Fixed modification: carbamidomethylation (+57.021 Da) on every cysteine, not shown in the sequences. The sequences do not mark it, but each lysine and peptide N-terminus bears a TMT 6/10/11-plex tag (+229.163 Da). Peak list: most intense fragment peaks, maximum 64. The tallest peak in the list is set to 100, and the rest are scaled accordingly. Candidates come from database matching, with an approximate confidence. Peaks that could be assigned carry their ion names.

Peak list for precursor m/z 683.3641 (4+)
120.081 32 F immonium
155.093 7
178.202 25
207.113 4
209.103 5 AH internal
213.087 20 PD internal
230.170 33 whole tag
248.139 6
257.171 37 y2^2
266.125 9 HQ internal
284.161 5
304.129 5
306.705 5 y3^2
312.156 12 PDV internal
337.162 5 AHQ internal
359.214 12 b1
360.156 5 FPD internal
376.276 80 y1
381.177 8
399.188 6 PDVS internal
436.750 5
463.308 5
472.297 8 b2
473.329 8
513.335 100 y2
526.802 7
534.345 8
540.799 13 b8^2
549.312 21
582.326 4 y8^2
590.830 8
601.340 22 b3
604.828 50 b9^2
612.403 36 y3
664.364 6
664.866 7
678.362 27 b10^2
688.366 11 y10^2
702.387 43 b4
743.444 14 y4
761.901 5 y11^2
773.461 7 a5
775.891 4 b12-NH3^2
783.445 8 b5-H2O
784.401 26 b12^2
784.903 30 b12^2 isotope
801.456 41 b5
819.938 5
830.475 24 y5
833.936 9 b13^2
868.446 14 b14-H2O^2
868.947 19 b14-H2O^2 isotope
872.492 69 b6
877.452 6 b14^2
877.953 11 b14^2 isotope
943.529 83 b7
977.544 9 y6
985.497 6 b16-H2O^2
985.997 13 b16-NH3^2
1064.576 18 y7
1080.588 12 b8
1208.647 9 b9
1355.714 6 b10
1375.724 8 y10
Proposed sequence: ELETVAAHQFPDVSFSMVHK, 0.99
Error: +0.7 ppm
Share of listed intensity explained: 88%
Bonds covered: 18 of 19
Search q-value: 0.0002
Protein's organism: Mus musculus
Observed mass: 2729.427 Da

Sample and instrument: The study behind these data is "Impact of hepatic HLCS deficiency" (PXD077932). Derived from Mus musculus. Sample conditions: run type: fraction series; material: liver; genotype: Hlcs floxed; time: 24 h fasted; tmt mix: eGFP-injected control and iCre-injected Hlcs liver knockout; fraction: 6. Protein cleavage by trypsin. MS instrument: Orbitrap Fusion Lumos | fragmentation: HCD.